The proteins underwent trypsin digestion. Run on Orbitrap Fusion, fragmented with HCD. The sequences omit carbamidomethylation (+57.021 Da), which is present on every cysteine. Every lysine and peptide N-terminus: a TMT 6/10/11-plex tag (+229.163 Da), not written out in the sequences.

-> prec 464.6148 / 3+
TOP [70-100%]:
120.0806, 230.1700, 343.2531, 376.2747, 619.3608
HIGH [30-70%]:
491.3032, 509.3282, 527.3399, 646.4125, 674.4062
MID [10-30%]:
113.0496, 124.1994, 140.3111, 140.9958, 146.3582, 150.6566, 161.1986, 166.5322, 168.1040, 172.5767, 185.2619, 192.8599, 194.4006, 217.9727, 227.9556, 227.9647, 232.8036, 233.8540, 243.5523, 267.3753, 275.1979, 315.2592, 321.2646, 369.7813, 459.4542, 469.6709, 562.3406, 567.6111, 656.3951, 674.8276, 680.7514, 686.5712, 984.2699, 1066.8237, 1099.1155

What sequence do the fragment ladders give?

The precursor at m/z 464.6148 with charge 3+ has a neutral mass of 1390.823 Da.

y ladder as read from the C-terminus, with water plus a proton (19.018) as the base:
y1 376.2747: +357.2569 = K(+229.16)
y2 491.3032: +115.0285 = D
y3 562.3406: +71.0374 = A
y4 619.3608: +57.0202 = G
Subtracting the last y ion from MH+: 772.47 = residues left unassigned

b series, reading in from the N-terminus, initial value a proton (1.007):
b1 343.2531: +342.2458 = L/I with the terminal +229.16
b3 527.3399: +184.0868 = possibly P + S (order not shown)
b4 674.4062: +147.0663 = F

Given the precursor mass, the b ion at 674.4062 and the y ion at 619.3608 break bonds that are 99.07 apart: V

The steps fix L<gap 184.0868>FVGADK, where a mass stands for residues that they leave open. Leu and Ile weigh the same, so both are written L.

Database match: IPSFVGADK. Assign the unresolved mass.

PS weighs 184.085, for the gap of 184.0868.
The whole peptide comes to 1390.823 Da, against 1390.823 measured.

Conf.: high
Peak identities:
  376.2747 y1
  491.3032 y2
  562.3406 y3
  619.3608 y4
  343.2531 b1
  527.3399 b3
  674.4062 b4
  509.3282 b3-H2O
  656.3951 b4-H2O
  315.2592 a1
  646.4125 a4
  120.0806 imm(F)
  230.1700 intact tag